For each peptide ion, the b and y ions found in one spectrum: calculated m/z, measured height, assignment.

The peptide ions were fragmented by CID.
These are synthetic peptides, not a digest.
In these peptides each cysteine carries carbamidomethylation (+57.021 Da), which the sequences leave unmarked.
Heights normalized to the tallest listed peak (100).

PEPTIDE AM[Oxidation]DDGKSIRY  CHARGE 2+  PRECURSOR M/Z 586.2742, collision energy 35
<pre>
182.081, 2.0% "y1+"
219.080, 13.0% "b2+"
334.107, 16.0% "b3+"
338.182, 23.0% "y2+"
362.211, 13.0% "y6++"
417.687, 2.0% "b8++"
419.725, 34.0% "y7++"
449.134, 28.0% "b4+"
451.266, 18.0% "y3+"
477.238, 43.0% "y8++"
495.737, 76.0% "b9++"
506.155, 8.0% "b5+"
538.298, 100.0% "y4+"
550.756, 36.0% "y9++"
634.250, 10.0% "b6+"
666.393, 15.0% "y5+"
721.282, 6.0% "b7+"
723.415, 87.0% "y6+"
834.366, 6.0% "b8+"
838.442, 39.0% "y7+"
953.469, 68.0% "y8+"
990.467, 2.0% "b9+"
</pre>

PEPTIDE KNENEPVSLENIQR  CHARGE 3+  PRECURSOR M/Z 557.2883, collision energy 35
<pre>
175.119, 23.0% "y1+"
243.145, 2.0% "b2+"
265.656, 2.0% "y4++"
303.178, 46.0% "y2+"
308.140, 2.0% "b5++"
330.177, 11.0% "y5++"
356.667, 43.0% "b6++"
372.188, 2.0% "b3+"
386.719, 27.0% "y6++"
406.201, 49.0% "b7++"
416.262, 22.0% "y3+"
430.235, 92.0% "y7++"
449.717, 31.0% "b8++"
479.769, 2.0% "y8++"
486.231, 9.0% "b4+"
506.259, 34.0% "b9++"
528.296, 40.0% "y9++"
530.305, 81.0% "y4+"
570.780, 47.0% "b10++"
592.817, 2.0% "y10++"
615.273, 57.0% "b5+"
627.802, 26.0% "b11++"
659.347, 100.0% "y5+"
684.344, 42.0% "b12++"
712.326, 8.0% "b6+"
714.360, 3.0% "y12++"
748.373, 85.0% "b13++"
771.381, 6.0% "y13++"
772.431, 24.0% "y6+"
811.394, 83.0% "b7+"
859.463, 74.0% "y7+"
898.427, 24.0% "b8+"
958.532, 2.0% "y8+"
1011.511, 9.0% "b9+"
1140.553, 1.0% "b10+"
1367.680, 1.0% "b12+"
</pre>

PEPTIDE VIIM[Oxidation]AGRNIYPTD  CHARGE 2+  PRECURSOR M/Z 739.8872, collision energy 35
<pre>
332.145, 40.0% "y3+"
492.787, 2.0% "b9++"
495.209, 19.0% "y4+"
574.318, 6.0% "b10++"
608.293, 4.0% "y5+"
622.845, 4.0% "b11++"
633.811, 1.0% "y11++"
673.368, 6.0% "b12++"
722.336, 9.0% "y6+"
757.439, 1.0% "b7+"
935.458, 1.0% "y8+"
984.566, 22.0% "b9+"
1147.629, 100.0% "b10+"
</pre>

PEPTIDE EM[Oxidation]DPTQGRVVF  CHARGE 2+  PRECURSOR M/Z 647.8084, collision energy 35
<pre>
265.155, 13.0% "y2+"
277.085, 5.0% "b2+"
353.206, 1.0% "y6++"
364.223, 2.0% "y3+"
392.112, 4.0% "b3+"
452.256, 8.0% "y8++"
466.201, 5.0% "b8++"
489.165, 1.0% "b4+"
509.769, 6.0% "y9++"
515.735, 11.0% "b9++"
520.324, 6.0% "y4+"
565.269, 100.0% "b10++"
577.346, 32.0% "y5+"
583.287, 5.0% "y10++"
590.213, 6.0% "b5+"
705.404, 7.0% "y6+"
718.271, 4.0% "b6+"
775.293, 2.0% "b7+"
806.452, 2.0% "y7+"
903.505, 16.0% "y8+"
931.394, 4.0% "b8+"
1018.532, 9.0% "y9+"
1030.462, 12.0% "b9+"
1129.531, 3.0% "b10+"
</pre>

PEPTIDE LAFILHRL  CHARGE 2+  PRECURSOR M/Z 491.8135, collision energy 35
<pre>
185.128, 2.0% "b2+"
288.203, 3.0% "y2+"
326.219, 2.0% "y5++"
332.197, 7.0% "b3+"
348.216, 3.0% "b6++"
399.753, 24.0% "y6++"
425.262, 100.0% "y3+"
426.266, 51.0% "b7++"
435.271, 24.0% "y7++"
445.281, 4.0% "b4+"
538.346, 19.0% "y4+"
558.365, 2.0% "b5+"
651.430, 8.0% "y5+"
695.424, 2.0% "b6+"
798.498, 5.0% "y6+"
851.525, 9.0% "b7+"
869.536, 4.0% "y7+"
</pre>